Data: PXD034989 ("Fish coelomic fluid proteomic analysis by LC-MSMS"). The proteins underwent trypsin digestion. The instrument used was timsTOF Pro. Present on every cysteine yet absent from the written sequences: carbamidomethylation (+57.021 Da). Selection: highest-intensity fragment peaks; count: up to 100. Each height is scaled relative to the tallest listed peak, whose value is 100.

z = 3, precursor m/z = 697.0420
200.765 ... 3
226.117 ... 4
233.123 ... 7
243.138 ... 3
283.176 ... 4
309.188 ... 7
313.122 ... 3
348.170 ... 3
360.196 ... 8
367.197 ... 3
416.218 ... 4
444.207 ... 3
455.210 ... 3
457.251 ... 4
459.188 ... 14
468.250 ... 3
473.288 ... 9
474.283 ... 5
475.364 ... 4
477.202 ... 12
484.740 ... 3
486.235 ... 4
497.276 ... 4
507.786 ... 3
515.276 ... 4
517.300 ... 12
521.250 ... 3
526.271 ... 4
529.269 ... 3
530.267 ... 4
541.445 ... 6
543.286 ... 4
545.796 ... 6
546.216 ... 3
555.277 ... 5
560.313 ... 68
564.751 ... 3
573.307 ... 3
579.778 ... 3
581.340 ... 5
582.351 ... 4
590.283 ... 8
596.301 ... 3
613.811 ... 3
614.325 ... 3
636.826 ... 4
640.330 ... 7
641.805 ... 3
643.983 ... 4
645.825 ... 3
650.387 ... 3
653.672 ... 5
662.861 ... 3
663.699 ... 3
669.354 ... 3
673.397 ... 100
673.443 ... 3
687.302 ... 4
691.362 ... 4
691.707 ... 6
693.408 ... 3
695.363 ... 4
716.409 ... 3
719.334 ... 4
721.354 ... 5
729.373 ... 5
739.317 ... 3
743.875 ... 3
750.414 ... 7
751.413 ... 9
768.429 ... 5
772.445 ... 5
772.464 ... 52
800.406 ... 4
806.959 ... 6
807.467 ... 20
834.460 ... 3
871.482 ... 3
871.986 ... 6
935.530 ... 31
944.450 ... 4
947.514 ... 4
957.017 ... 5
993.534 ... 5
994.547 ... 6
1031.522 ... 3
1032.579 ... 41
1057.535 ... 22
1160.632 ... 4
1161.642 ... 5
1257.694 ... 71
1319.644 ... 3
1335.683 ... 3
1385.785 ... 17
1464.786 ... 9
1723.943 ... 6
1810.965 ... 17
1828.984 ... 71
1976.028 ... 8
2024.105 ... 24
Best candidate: LM[+15.9949]SELNKPGAPYVLSLANR
Chance of being right: 0.80
Alternatives: LM[+15.9949]SELNKPGAPYVLSIANR (0.20)
The sequence fits with Ile and with Leu.
Precursor neutral mass: 2088.104 Da
Ion assignments for the leading candidate: 226.12 PGA internal; 283.18 KPG internal; 360.20 y3; 444.21 SELN internal; 459.19 b4-H2O; 473.29 y4; 477.20 b4; 484.74 b9-H2O^2+; 486.24 PGAPY internal; 507.79 y9-H2O^2+; 529.27 b10^2+; 543.29 y5-NH3; 560.31 y5; 590.28 b5; 640.33 b6-CH4SO; 673.40 y6; 687.30 b6-NH3; 691.36 parent-NH3^3+; 750.41 y14^2+; 772.46 y7; 800.41 b15-NH3^2+; 806.96 y15^2+; 871.48 y16^2+; 871.99 y16^2+ isotope; 935.53 y8; 993.53 b10-CH4SO; 994.55 b10-CH4SO isotope; 1032.58 y9; 1057.54 b10; 1160.63 y11; 1161.64 y11 isotope; 1257.69 y12; 1385.79 y13; 1723.94 y16-H2O; 1810.97 y17-H2O; 1828.98 y17; 1976.03 y18